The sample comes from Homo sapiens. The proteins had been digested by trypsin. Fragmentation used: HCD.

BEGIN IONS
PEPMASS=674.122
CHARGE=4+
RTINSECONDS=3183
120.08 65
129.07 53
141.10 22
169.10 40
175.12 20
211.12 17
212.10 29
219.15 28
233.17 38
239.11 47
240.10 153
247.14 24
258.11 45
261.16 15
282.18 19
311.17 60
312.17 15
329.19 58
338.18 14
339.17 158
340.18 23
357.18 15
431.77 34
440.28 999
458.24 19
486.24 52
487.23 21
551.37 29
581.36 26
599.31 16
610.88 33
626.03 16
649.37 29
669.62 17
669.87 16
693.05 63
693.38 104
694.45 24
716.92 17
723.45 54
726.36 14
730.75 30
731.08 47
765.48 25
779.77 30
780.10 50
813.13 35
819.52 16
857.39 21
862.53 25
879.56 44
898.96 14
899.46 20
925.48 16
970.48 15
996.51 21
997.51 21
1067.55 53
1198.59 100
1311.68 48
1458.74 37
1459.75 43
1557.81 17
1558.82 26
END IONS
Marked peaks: 175.12 y1+ +R, 329.19 y3+ +PG, 879.56 y8+, 440.28 y8++, 610.88 y11++ +IID, 716.92 y13++ +PD, 649.37 y18+++, 693.05 y19+++ +M, 730.75 y20+++ +I, 779.77 y21+++ +F, 258.11 b2+ +Q(deam)Q, 357.18 b3+ +V, 312.17 y3-NH3+, 581.36 y5-NH3+, 765.48 y7-NH3+, 862.53 y8-NH3+, 431.77 y8-NH3++, 240.10 b2-H2O+, 339.17 b3-H2O+, 486.24 b4-H2O+, 898.96 b16-H2O++, 669.62 p-H2O++++, 141.10 internal-PA-CO, 169.10 internal-PA, 219.15 internal-VF-CO, 233.17 internal-FI-CO, 247.14 internal-VF, 261.16 internal-FI, 282.18 internal-PAI, 551.37 internal-PAILR, 120.08 F immonium, 669.87 p-H2O++++ M+1, 693.38 y19+++ M+1, 731.08 y20+++ M+1, 780.10 y21+++ M+1, 899.46 b16-H2O++ M+1
Candidate: Q(deam)QVFIMAATNRPDIIDPAILRPGR
P(correct): 65%
Other contenders: QQ(deam)VFIMAATNRPDIIDPAILRPGR [10%]; QQVFIMAATN(deam)RPDIIDPAILRPGR [10%]
Protein match: Nuclear valosin-containing protein-like (NVL, O15381)
Residues: 716-739
Taxon: Homo sapiens
Neutral mass: 2692.459 Da